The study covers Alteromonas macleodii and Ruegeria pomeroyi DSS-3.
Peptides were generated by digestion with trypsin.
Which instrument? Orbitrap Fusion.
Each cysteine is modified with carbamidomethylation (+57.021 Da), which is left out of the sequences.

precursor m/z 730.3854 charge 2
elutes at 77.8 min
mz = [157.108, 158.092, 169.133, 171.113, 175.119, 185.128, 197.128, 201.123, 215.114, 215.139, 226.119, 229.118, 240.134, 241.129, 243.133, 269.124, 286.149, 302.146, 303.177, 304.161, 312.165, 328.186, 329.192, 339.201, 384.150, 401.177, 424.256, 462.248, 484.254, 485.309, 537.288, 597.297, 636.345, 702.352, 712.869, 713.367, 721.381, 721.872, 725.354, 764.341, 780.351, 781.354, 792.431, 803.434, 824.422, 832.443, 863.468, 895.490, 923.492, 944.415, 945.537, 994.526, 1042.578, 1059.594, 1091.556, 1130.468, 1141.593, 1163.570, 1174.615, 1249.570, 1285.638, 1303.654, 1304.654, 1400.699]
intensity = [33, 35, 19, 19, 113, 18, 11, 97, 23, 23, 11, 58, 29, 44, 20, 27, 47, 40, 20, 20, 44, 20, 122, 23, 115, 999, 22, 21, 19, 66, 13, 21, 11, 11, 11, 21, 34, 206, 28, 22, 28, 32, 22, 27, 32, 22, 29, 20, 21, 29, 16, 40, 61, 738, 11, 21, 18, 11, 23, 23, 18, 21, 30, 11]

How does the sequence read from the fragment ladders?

In neutral form, the 2+ precursor at m/z 730.3854 has a mass of 1458.756 Da.

y ladder (C-terminus first), start = water + proton (19.018):
y1 175.119: +156.101 = R
y 636.345: +461.226 = a gap that this step does not resolve
y 792.431: +156.086 = a gap, perhaps R, or G + V
y 863.468: +71.037 = A
y 1059.594: +196.126 = a gap, perhaps P + V
y 1174.615: +115.021 = D
y 1303.654: +129.039 = E
From the end of the y ladder to the whole peptide (MH+): 156.11 = R

b-ion series, N-terminus onward, starting at 1.007 (a proton):
b2 286.149: +285.142 = a gap, perhaps E + R, or V + W
b3 401.177: +115.028 = D
b5 597.297: +196.120 = a gap, perhaps P + V
b 725.354: +128.057 = a gap, perhaps Q, or A + G
b 824.422: +99.068 = V
b 923.492: +99.070 = V
b 994.526: +71.034 = A
b 1141.593: +147.067 = F
b 1285.638: +144.045 = a gap, perhaps G + S
From the last b ion to the whole peptide (MH+ - H2O): 156.11 = R

Between the cleavages of b 725.354 and y 792.431, by the precursor mass: 57.01 = G

The steps fix RED<196.120>AGVVAF<144.045>R, where a mass stands for residues that they leave open.

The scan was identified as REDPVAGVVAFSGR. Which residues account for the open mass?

Gap 196.120 -> PV (196.121)
Gap 144.045 -> SG (144.053)
Calculated mass 1458.758 Da; observed 1458.756 Da.

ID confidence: confident, 99%
What each peak is:
175.119: y1
636.345: y6
792.431: y8
863.468: y9
1059.594: y11
1174.615: y12
1303.654: y13
286.149: b2
401.177: b3
597.297: b5
725.354: b7
824.422: b8
923.492: b9
462.248: b9²⁺
994.526: b10
1141.593: b11
1285.638: b13
157.108: y1-H2O
158.092: y1-NH3
215.114: y2-NH3
302.146: y3-NH3
269.124: b2-NH3
384.150: b3-NH3
895.490: a9
721.381: precursor-H2O²⁺
721.872: precursor-NH3²⁺
169.133: PV-CO internal
171.113: VA internal
197.128: PV internal
424.256: PVAGV internal
1304.654: y13+i